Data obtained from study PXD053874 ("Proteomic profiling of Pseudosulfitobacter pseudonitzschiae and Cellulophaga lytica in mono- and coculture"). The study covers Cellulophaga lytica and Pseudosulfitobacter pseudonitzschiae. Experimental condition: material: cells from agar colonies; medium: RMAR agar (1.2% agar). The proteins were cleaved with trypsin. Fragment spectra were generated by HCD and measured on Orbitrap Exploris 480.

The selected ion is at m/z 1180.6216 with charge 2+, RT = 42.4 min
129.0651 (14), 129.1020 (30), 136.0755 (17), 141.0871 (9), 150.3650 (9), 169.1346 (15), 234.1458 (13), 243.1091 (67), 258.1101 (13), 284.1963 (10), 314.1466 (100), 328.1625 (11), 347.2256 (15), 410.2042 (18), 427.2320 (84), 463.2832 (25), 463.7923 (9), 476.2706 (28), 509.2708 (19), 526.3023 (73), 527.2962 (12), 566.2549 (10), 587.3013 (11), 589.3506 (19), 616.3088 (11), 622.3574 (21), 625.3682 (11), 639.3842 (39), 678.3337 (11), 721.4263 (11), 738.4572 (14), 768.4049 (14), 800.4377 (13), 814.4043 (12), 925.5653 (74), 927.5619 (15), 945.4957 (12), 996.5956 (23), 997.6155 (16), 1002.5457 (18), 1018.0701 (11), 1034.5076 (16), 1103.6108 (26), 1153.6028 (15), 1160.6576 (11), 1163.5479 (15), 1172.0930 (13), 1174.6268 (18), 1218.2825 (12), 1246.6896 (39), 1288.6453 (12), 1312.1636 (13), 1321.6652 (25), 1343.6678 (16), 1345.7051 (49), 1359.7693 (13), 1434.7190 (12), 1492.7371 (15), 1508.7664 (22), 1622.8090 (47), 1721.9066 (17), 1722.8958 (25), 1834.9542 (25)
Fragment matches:
- 234.1458: y2+
- 347.2256: y3+
- 476.2706: y4+
- 589.3506: y5+
- 1002.5457: y9+
- 1103.6108: y10+
- 1174.6268: y11+
- 1345.7051: y13+
- 1508.7664: y14+
- 1622.8090: y15+
- 1834.9542: y17+
- 243.1091: b2+
- 314.1466: b3+
- 427.2320: b4+
- 526.3023: b5+
- 639.3842: b6+
- 738.4572: b7+
- 129.1020: y1-H2O+
- 410.2042: b4-NH3+
- 509.2708: b5-NH3+
- 622.3574: b6-NH3+
- 721.4263: b7-NH3+
- 1172.0930: parent-NH3++
- 284.1963: ALV internal
- 136.0755: imm(Y)
Top hit: NQALVLVNYGNATGNEILELSK [good, 90%]
Modified residues: none; Formula: C103H170N28O35; Theoretical neutral mass: 2359.2383 Da; Error: -4.1 ppm; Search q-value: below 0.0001; Precursor neutral mass: 2359.229 Da; Stretches of unproven order: N1-Q2, G10-N11, G14-I17, S21-K22